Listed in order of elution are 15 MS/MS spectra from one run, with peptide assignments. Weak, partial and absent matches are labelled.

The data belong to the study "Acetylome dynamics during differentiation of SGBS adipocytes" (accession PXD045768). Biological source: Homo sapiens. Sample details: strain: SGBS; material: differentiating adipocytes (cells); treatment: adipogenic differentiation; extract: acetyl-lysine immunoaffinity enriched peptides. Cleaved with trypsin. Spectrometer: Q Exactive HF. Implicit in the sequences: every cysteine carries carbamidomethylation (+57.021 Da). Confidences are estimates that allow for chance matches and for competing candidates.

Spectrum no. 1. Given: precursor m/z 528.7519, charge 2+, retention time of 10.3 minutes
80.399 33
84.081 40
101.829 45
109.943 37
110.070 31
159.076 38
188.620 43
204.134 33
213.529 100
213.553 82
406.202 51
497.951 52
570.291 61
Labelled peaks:
ion	m/z
y2+	204.134
y6+	570.291
y9++	406.202
b2+	159.076
immonium K-NH3	84.081
Best candidate: TGSPGSPGPDGK [90%]
Mass error: +0.8 ppm
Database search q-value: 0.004
Species: Homo sapiens
Measured neutral mass: 1055.489 Da

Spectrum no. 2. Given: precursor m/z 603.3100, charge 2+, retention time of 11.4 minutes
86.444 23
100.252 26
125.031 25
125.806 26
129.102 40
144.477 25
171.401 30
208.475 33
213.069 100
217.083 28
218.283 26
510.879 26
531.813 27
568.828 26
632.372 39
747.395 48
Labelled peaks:
ion	m/z
y6+	632.372
y7+	747.395
b2+	217.083
Best candidate: TDNKDGTVTVR [90%]
Mass error: +0.6 ppm
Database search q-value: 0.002
Species: Homo sapiens
Measured neutral mass: 1204.605 Da

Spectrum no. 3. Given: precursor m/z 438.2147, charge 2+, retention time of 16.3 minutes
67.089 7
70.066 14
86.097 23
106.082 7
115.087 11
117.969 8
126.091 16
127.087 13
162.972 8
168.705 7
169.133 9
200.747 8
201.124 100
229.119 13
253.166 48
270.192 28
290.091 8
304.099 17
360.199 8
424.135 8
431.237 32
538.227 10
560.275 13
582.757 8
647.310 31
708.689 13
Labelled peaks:
ion	m/z
y3+	360.199
y4+	431.237
y5+	560.275
y6+	647.310
b2+	229.119
a2+	201.124
immonium L/I	86.097
Best candidate: DLSEAANR [98%]
Mass error: +0.4 ppm
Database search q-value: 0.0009
Species: Homo sapiens
Measured neutral mass: 874.415 Da

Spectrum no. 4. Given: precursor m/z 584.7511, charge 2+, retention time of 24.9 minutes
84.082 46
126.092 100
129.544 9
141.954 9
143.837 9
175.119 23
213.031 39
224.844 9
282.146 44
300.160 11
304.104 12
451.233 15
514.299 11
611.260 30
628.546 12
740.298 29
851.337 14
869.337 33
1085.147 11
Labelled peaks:
ion	m/z
y1+	175.119
y3+	451.233
y4+	611.260
y5+	740.298
y6+	869.337
b2+	300.160
y6-H2O+	851.337
b2-H2O+	282.146
immonium K(ac)-NH3	126.092
Best candidate: EK[Acetyl]EECFER [99%]
Mass error: +0.9 ppm
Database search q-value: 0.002
Species: Homo sapiens
Measured neutral mass: 1167.488 Da

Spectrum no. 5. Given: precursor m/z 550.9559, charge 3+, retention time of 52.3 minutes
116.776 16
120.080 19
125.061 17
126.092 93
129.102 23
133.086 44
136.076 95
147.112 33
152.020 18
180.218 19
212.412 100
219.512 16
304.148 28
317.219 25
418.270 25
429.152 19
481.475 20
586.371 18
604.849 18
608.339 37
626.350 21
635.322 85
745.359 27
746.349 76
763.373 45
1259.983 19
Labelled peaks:
ion	m/z
y1+	147.112
y2+	317.219
y3+	418.270
y5+	635.322
y6+	763.373
b7+	626.350
y1-H2O+	129.102
y6-H2O+	745.359
y6-NH3+	746.349
b7-H2O+	608.339
immonium K(ac)-NH3	126.092
immonium Y	136.076
Best candidate: TPIGGLSYVQGCTK[Acetyl]K [90%]
Mass error: +0.7 ppm
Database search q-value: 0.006
Species: Homo sapiens
Measured neutral mass: 1649.846 Da

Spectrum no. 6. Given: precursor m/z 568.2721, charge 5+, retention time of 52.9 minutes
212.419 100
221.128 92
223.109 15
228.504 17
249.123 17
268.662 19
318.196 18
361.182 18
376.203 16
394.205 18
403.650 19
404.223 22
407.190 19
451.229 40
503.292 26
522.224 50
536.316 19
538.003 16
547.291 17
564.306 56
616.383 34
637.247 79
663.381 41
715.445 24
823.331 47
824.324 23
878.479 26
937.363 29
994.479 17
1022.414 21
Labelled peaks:
ion	m/z
y3+	407.190
y4+	522.224
y5+	637.247
y6+	823.331
y6-NH3++	403.650
Best candidate: RGM[Oxidation]LTLK[Acetyl]YPMEHGIITN[Deamidated]WDDMEK [50%]; alternatively other [50%]
Measured neutral mass: 2836.324 Da

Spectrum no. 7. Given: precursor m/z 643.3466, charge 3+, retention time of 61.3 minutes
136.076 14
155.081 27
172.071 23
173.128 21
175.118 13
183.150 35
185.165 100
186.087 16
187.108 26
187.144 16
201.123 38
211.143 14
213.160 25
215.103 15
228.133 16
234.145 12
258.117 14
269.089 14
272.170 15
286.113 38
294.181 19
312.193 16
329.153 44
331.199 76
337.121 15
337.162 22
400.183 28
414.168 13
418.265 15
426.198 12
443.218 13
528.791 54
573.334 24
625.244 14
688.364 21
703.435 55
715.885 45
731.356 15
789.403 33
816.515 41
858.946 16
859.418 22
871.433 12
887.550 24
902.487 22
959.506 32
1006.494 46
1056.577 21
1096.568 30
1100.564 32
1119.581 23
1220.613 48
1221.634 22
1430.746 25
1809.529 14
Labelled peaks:
ion	m/z
y2+	234.145
y3+	331.199
y6+	731.356
y7+	859.418
y8+	1006.494
y9+	1119.581
y10+	1220.613
y12+	1430.746
y12++	715.885
b2+	213.160
y4-NH3++	215.103
a2+	185.165
int. NGN	286.113
int. PIT-H2O	294.181
int. PIT	312.193
Best candidate: VINGNPITIFQERDPSK [99%]
Mass error: +0.9 ppm
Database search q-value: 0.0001
Species: Homo sapiens
Measured neutral mass: 1927.018 Da

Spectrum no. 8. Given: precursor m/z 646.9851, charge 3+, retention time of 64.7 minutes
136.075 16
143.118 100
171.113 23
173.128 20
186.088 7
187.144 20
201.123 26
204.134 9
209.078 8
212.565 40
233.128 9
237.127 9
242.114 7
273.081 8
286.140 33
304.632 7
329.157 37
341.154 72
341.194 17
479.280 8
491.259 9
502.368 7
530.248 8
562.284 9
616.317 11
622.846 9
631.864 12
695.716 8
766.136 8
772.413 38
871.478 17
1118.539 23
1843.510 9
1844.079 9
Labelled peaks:
ion	m/z
y2+	204.134
y3+	341.194
y5+	616.317
y7+	772.413
y8+	871.478
y10+	1118.539
b2+	171.113
b3+	286.140
a2+	143.118
immonium Y	136.075
Best candidate: GIDLGTTYSCVGVFQHGK [90%]
Mass error: +1.5 ppm
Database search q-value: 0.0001
Measured neutral mass: 1937.933 Da

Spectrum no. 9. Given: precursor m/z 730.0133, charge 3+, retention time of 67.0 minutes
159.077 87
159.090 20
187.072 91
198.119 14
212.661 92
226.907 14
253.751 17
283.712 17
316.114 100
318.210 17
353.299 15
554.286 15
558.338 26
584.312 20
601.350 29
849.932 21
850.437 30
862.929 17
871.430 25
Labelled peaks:
ion	m/z
y2+	318.210
y4+	601.350
y15++	871.430
b2+	187.072
b3+	316.114
y4-NH3+	584.312
y15-NH3++	862.929
a2+	159.077
immonium W	159.090
Best candidate: DAEMPATEKDLAEDAPWK[Carbamyl]K [20%]; alternatively DAEMPATEK[Carbamyl]DLAEDAPWKK [10%]; alternatively other [70%]
Measured neutral mass: 2187.018 Da

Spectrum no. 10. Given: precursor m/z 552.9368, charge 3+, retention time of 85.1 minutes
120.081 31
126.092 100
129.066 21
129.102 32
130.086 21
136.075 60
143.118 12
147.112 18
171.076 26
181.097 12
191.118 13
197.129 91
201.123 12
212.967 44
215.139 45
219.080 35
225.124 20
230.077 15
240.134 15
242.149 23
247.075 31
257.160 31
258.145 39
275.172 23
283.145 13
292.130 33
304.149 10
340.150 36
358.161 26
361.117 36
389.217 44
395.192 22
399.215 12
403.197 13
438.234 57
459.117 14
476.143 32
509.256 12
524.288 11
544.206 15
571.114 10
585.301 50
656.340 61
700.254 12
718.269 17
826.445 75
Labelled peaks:
ion	m/z
y1+	147.112
y2+	275.172
y3+	438.234
y4+	585.301
y5+	656.340
y6+	826.445
b3+	358.161
b6+	718.269
y1-H2O+	129.102
y1-NH3+	130.086
y2-H2O+	257.160
y2-NH3+	258.145
b2-H2O+	225.124
b3-H2O+	340.150
b6-H2O+	700.254
a2+	215.139
int. DM-CO	219.080
int. ND	230.077
int. K[Acetyl]A	242.149
int. DM	247.075
int. YQ	292.130
int. DMN	361.117
int. K[Acetyl]AF	389.217
int. DMND	476.143
immonium F	120.081
immonium K(ac)-NH3	126.092
immonium Y	136.075
immonium K(ac)	143.118
Best candidate: EIDMNDIK[Acetyl]AFYQK [99%]
Mass error: +1.2 ppm
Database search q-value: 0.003
Species: Homo sapiens
Measured neutral mass: 1655.789 Da

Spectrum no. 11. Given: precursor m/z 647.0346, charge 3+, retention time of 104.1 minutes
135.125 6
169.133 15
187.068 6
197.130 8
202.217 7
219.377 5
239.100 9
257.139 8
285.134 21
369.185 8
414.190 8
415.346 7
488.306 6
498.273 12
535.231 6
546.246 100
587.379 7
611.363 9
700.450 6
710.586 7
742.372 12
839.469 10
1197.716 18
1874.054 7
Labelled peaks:
ion	m/z
y4+	488.306
y5+	587.379
y6+	700.450
y10+	1197.716
b2+	285.134
b4+	546.246
b6+	742.372
b3-H2O+	414.190
a2+	257.139
int. PV-CO	169.133
int. PV	197.130
int. PVMK[Acetyl]	498.273
Best candidate: HFFNPVPVMK[Acetyl]LVEVIK [90%]
Mass error: +1.0 ppm
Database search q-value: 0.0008
Species: Homo sapiens
Measured neutral mass: 1938.082 Da

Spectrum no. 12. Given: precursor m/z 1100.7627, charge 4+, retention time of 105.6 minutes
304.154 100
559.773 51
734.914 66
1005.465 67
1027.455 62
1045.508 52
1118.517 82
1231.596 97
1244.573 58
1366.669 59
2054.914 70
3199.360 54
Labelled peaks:
ion	m/z
y17++	1027.455
b8+	1005.465
b9+	1118.517
b9++	559.773
b10+	1231.596
b22-H2O++	1366.669
Best candidate: HPYFYAPELLYYANK[Acetyl]YNGVFQECCQAEDKGACLLPK selected as M+1 [40%]; alternatively HPYFYAPELLYYANK[Acetyl]YN[Deamidated]GVFQECCQAEDKGACLLPK [15%]; alternatively other [45%]
Measured neutral mass: 4399.022 Da (M+1 peak)

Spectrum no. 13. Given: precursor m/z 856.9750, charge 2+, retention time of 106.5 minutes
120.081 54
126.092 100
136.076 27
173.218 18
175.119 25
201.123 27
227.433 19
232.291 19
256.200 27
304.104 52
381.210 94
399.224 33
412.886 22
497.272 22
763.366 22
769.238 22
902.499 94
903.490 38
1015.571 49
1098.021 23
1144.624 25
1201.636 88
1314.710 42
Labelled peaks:
ion	m/z
y1+	175.119
y7+	902.499
y8+	1015.571
y9+	1144.624
y10+	1201.636
y11+	1314.710
b3+	399.224
b3-H2O+	381.210
a2+	201.123
immonium K(ac)-NH3	126.092
Best candidate: EVK[Acetyl]LGELPSWILMR [90%]
Mass error: +1.4 ppm
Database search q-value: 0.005
Species: Homo sapiens
Measured neutral mass: 1711.935 Da

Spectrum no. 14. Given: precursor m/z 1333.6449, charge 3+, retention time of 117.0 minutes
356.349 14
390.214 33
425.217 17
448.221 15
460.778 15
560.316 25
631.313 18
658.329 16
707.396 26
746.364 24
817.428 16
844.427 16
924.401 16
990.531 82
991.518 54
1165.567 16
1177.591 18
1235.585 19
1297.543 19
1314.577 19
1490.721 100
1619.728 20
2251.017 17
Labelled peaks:
ion	m/z
y3+	390.214
y4+	560.316
y5+	707.396
y7+	990.531
y9+	1235.585
y12+	1490.721
b4+	448.221
b11+	1177.591
int. PDTVAF	631.313
Best candidate: IGYNPDTVAFVPISGWNGDNM[Oxidation]LEPSANMPWFK[Acetyl]GWK selected as M+2 [40%]; alternatively IGYNPDTVAFVPISGWN[Deamidated]GDNM[Oxidation]LEPSANMPWFK[Acetyl]GWK selected as M+1 [15%]; alternatively other [45%]
Measured neutral mass: 3997.913 Da (M+2 peak)

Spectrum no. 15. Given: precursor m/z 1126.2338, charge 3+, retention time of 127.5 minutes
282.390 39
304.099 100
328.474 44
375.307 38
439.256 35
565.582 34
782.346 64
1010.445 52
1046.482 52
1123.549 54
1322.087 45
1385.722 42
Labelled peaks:
ion	m/z
y7+	782.346
y9+	1010.445
y10+	1123.549
b10+	1046.482
int. PLLD	439.256
Best candidate: AGQAVDDFIEK[Acetyl]LVPLLDTGDIIIDGGNSEYR selected as M+1 [40%]; alternatively AGQ[Deamidated]AVDDFIEK[Acetyl]LVPLLDTGDIIIDGGNSEYR [20%]; alternatively other [40%]
Measured neutral mass: 3375.680 Da (M+1 peak)